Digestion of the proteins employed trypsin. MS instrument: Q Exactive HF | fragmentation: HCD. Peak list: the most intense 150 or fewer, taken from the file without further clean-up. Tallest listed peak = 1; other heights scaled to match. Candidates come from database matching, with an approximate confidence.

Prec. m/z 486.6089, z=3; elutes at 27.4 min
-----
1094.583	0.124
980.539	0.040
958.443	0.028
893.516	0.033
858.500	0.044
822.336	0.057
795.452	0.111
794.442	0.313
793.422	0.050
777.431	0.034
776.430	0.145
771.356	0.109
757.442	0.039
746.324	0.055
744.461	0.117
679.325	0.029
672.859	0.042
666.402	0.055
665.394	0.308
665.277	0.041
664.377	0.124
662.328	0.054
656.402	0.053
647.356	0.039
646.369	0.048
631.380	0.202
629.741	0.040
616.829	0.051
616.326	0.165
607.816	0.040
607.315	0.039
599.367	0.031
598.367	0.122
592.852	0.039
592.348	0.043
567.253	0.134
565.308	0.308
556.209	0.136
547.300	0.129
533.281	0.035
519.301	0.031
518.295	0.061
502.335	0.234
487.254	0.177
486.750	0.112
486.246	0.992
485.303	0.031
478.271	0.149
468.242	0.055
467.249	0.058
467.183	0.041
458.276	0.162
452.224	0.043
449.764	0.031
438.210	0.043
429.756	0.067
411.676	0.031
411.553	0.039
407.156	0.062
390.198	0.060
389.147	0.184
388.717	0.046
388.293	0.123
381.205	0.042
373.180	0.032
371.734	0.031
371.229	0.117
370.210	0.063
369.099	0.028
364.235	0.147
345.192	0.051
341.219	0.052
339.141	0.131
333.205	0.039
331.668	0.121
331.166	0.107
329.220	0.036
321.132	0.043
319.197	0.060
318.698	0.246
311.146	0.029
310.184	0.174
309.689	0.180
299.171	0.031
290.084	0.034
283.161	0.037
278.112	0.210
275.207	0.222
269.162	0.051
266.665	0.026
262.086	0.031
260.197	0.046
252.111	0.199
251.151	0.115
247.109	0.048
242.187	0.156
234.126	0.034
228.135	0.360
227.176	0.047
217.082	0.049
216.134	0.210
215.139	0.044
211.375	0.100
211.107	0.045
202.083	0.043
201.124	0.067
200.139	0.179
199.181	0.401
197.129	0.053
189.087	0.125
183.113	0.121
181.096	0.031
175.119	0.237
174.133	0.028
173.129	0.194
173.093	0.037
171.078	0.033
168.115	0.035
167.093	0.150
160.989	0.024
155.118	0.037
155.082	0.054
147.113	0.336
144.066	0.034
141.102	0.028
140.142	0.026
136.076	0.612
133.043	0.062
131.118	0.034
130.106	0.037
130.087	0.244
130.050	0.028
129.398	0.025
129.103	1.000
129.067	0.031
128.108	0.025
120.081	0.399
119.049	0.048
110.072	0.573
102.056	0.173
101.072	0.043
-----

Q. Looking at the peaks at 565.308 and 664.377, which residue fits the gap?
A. The step is 99.069; valine (V) has residue mass 99.068 and matches it.

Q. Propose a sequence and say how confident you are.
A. LIHNSVEYNLKK [confident]

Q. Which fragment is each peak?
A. 102.056 is imm E | 110.072 is imm H | 129.103 is y1-18 | 130.087 is y1-17 | 136.076 is imm Y | 147.113 is y1 | 199.181 is a2 | 227.176 is b2 | 275.207 is y2 | 283.161 is b5^2 | 321.132 is internal HNS-18 | 333.205 is y5^2 | 339.141 is internal HNS | 364.235 is b3 | 388.293 is y3 | 388.717 is y6-18^2 | 389.147 is internal EYN-18 | 407.156 is internal EYN | 438.210 is internal HNSV | 452.224 is internal IHNS | 478.271 is b4 | 502.335 is y4 | 547.300 is b5-18 | 565.308 is b5 | 607.315 is y10-18^2 | 607.816 is y10-17^2 | 616.326 is y10^2 | 616.829 is y10^2 isotope | 646.369 is b6-18 | 647.356 is b6-17 | 664.377 is b6 | 665.394 is y5 | 666.402 is y5 isotope | 672.859 is y11^2 | 776.430 is y6-18 | 777.431 is y6-18 isotope | 793.422 is b7 | 794.442 is y6 | 795.452 is y6 isotope | 893.516 is y7 | 980.539 is y8 | 1094.583 is y9